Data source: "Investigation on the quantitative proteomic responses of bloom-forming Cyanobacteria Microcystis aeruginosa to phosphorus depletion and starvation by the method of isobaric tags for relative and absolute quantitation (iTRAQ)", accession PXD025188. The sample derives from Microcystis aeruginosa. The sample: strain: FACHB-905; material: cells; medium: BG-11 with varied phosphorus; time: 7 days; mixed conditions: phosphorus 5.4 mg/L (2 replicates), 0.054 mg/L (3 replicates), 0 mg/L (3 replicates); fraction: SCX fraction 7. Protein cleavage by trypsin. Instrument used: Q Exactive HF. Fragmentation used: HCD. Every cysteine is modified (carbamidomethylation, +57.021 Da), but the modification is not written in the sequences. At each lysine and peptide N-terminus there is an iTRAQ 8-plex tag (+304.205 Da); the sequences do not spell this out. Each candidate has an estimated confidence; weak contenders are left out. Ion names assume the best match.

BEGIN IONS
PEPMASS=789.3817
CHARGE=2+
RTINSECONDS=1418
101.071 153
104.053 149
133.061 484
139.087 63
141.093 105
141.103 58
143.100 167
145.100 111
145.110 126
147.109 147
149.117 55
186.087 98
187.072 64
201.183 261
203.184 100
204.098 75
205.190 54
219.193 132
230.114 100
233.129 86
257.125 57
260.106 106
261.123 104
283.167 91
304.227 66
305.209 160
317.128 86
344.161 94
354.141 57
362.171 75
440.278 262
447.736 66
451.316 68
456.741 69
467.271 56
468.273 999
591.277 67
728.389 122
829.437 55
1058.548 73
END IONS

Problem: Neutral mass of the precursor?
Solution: That works out to 1576.749 Da: (m/z − 1.00728) × 2.

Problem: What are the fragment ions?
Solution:
| m/z | ion |
|---|---|
| 133.061 | y1+ +N |
| 204.098 | y2+ +A |
| 261.123 | y3+ +G |
| 468.273 | b1+ +Y |
| 728.389 | b3+ +PY |
| 829.437 | b4+ +T |
| 1058.548 | b6+ +TQ |
| 186.087 | y2-H2O+ |
| 187.072 | y2-NH3+ |
| 440.278 | a1+ |
| 230.114 | int(TQ) |
| 257.125 | int(QGA) |
| 260.106 | int(QM) |
| 317.128 | int(MQG) |
| 344.161 | int(PYT-H2O) |
| 362.171 | int(PYT) |
| 591.277 | int(PYTTQ) |
| 101.071 | immonium Q |
| 104.053 | immonium M |

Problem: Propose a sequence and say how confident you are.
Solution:
  YPYTTQMQGAN [99%]

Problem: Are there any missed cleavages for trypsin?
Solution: There are none.